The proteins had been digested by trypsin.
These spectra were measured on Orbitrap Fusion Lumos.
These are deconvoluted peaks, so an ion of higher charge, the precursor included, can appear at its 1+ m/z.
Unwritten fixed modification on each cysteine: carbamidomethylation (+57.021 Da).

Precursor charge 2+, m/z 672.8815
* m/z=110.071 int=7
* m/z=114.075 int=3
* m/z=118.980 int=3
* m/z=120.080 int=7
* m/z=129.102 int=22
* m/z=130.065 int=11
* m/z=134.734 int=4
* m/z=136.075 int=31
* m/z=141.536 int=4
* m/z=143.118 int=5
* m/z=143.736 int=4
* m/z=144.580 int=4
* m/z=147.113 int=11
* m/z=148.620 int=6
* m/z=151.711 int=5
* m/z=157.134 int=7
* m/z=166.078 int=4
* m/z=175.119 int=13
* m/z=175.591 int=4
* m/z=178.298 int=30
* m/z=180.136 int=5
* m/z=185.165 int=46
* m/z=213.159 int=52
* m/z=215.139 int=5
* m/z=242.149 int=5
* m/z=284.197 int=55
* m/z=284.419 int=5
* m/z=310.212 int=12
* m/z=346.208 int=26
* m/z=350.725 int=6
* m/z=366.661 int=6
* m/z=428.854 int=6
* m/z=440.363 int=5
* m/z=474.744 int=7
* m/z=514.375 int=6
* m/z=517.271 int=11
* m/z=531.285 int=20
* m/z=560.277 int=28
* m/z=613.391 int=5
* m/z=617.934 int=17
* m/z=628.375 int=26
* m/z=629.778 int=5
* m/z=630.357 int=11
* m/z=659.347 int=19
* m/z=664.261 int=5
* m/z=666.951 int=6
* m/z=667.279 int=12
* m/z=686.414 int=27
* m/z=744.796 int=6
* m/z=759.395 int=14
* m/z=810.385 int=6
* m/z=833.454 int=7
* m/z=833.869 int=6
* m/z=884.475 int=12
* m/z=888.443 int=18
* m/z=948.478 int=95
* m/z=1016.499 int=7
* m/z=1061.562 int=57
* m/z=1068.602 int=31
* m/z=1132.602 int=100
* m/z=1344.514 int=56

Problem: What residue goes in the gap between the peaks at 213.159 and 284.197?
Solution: With a residue mass of 71.037, alanine (A) matches the gap of 71.038.

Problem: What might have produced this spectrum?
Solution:
* VLALDM(+15.99)GALVAGAK, 99%

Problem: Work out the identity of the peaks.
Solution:
129.10  y1-H2O
147.11  y1
185.17  a2
213.16  b2
242.15  GAL internal
284.20  b3
346.21  y4
474.74  y10^2
531.29  y11^2
659.35  b6
686.41  y8
833.45  y9
948.48  y10
1061.56  y11
1068.60  y12-CH4SO
1132.60  y12

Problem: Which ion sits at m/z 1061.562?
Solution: At m/z 1061.562: y11, corresponding to the last 11 residues (LDMGALVAGAK), charge 1+.

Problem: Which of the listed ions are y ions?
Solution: y1, y4, y8, y9, y10, y11 and y12.

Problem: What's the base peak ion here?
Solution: The peak at m/z 1132.602 comes from y12, that is, the last 12 residues (ALDMGALVAGAK), charge 1+.